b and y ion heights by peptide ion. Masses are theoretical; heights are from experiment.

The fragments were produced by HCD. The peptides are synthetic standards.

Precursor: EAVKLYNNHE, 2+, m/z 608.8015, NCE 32
201.087 100 b2
285.119 43 y2
300.155 13 b3
399.162 22 y3
428.250 12 b4
459.227 51 y7(2+)
508.762 16 y8(2+)
513.205 25 y4
535.275 28 b9(2+)
541.334 21 b5
544.280 28 y9(2+)
676.269 79 y5
789.353 93 y6
917.448 60 y7
932.484 19 b8
1016.516 13 y8

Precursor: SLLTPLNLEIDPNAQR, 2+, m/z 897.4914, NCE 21
175.119 3 y1
201.123 9 b2
303.178 3 y2
314.207 17 b3
374.215 2 y3
415.255 42 b4
512.308 1 b5
585.310 32 y5
625.392 4 b6
690.367 100 y12(2+)
700.337 25 y6
739.435 4 b7
740.891 41 y13(2+)
797.433 15 y14(2+)
813.421 13 y7
852.519 9 b8
942.464 21 y8
981.562 4 b9
1055.548 8 y9
1094.646 6 b10
1169.591 8 y10
1209.672 7 b11
1282.675 2 y11
1379.728 47 y12
1480.775 5 y13

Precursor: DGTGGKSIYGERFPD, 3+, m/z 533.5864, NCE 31
173.056 9 b2
231.098 20 y2
274.103 7 b3
360.669 5 y6(2+)
378.166 3 y3
442.201 17 y7(2+)
516.241 7 b6
603.273 13 b7
606.306 6 y10(2+)
611.297 7 b12(2+)
634.817 6 y11(2+)
663.328 47 y12(2+)
684.831 6 b13(2+)
713.852 16 y13(2+)
716.357 17 b8
720.331 100 y6
733.357 3 b14(2+)
742.362 2 y14(2+)
879.421 1 b9
883.394 41 y7
996.479 4 y8
1083.510 8 y9

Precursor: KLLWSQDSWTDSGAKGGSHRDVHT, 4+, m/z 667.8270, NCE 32
120.066 15 y1
129.066 3 y2(2+)
242.186 16 b2
257.124 25 y2
355.270 29 b3
356.193 18 y3
388.867 1 y11(3+)
407.874 4 y12(3+)
426.210 3 y7(2+)
436.237 2 b7(2+)
436.885 29 y13(3+)
471.220 3 y4
475.227 14 y14(3+)
479.753 5 b8(2+)
483.231 6 y9(2+)
508.910 25 y15(3+)
541.350 24 b4
547.279 15 y10(2+)
570.936 9 y16(3+)
572.793 3 b9(2+)
582.797 6 y11(2+)
599.947 4 y17(3+)
611.308 31 y12(2+)
623.317 2 b10(2+)
627.321 5 y5
654.824 70 y13(2+)
680.830 2 b11(2+)
681.329 10 b19(3+)
709.986 8 y20(3+)
712.337 85 y14(2+)
756.440 5 b6
762.861 100 y15(2+)
764.380 13 y6
771.705 12 b21(3+)
804.728 5 b22(3+)
809.707 3 y22(3+)
847.402 6 y23(3+)
850.414 2 b23(3+)
851.412 3 y7
855.901 23 y16(2+)
871.467 17 b7
899.417 16 y17(2+)
908.433 4 y8
956.930 19 y18(2+)
958.499 31 b8
965.455 17 y9
1020.960 5 y19(2+)
1064.476 19 y20(2+)
1093.550 3 y10
1099.541 2 b20(2+)
1144.579 6 b9
1157.515 3 y21(2+)

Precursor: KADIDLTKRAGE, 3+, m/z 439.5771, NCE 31
148.060 8 y1
200.139 1 b2
205.082 3 y2
272.142 2 b5(2+)
280.661 4 y5(2+)
315.166 4 b3
331.185 16 y6(2+)
387.727 41 y7(2+)
432.220 15 y4
445.241 16 y8(2+)
501.783 28 y9(2+)
521.306 1 b9(2+)
543.277 21 b5
559.296 35 y10(2+)
560.315 40 y5
594.815 100 y11(2+)
656.361 4 b6
661.363 38 y6
774.447 11 y7
889.474 13 y8
1002.558 2 y9

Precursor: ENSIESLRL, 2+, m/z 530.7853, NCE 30
132.102 13 y1
244.093 10 b2
288.203 8 y2
331.125 7 b3
365.727 1 y6(2+)
401.287 8 y3
465.238 2 b8(2+)
466.264 1 y8(2+)
488.319 43 y4
617.362 100 y5
730.446 18 y6
817.478 31 y7
929.469 2 b8
931.521 2 y8

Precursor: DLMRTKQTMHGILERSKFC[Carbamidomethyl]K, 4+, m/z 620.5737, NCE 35
147.113 98 y1
229.118 41 b2
307.143 44 y2
437.234 20 b7(2+)
458.915 46 y11(3+)
487.758 13 b8(2+)
516.260 11 b4
534.287 17 y8(2+)
619.340 76 y10(2+)
621.808 39 b10(2+)
650.318 15 b11(2+)
676.028 13 b17(3+)
687.869 100 y11(2+)
706.860 13 b12(2+)
707.379 19 y17(3+)
745.403 67 b6
751.059 30 y18(3+)
753.389 35 y12(2+)
763.403 11 b13(2+)
778.394 24 b19(3+)
873.461 24 b7
1237.672 22 y10